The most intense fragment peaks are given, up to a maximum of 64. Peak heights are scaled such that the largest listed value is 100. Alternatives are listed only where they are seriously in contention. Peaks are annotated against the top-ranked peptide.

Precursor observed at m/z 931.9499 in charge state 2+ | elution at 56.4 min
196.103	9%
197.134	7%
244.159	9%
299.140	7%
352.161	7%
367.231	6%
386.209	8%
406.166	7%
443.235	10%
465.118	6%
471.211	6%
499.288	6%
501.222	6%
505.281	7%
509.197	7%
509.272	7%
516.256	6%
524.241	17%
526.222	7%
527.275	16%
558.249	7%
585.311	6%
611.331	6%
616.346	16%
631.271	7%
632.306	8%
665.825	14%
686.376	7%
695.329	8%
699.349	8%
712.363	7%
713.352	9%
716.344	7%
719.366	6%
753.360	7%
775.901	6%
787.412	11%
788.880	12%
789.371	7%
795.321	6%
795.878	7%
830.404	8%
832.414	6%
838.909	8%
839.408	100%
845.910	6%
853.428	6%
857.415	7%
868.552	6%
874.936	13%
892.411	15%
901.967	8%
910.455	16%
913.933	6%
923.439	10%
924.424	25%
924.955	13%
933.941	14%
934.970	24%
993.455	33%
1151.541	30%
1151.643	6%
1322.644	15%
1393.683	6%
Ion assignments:
787.412  y6
1151.541  y10
839.408  y16++
874.936  y17++ +A
471.211  b5
712.363  b8 +AGL
857.415  y7-NH3
830.404  y16-H2O++
352.161  b4-H2O
524.241  b6-H2O
695.329  b8-NH3
923.439  parent-NH3++
Hits:
1. NAPSTAGLGYGSWEIDPK [good, 90%]
Elemental formula: C83H123N21O28
Calculated mass: 1861.8846 Da
Error: +0.3 ppm
Intensity explained: 31%
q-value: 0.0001
Protein match: Tyrosine-protein kinase BTK (BTK, Q06187)
Residues: 383-400
Species: Homo sapiens
Residues whose order the peaks leave open: P3-T5, A6-L8, G9-S12, W13-K18

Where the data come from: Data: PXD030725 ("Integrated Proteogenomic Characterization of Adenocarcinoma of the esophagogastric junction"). The biological source of the sample is Homo sapiens. Recorded for this sample: material: esophagogastric junction tissue. Enzyme: trypsin. Acquisition was done on autoflex.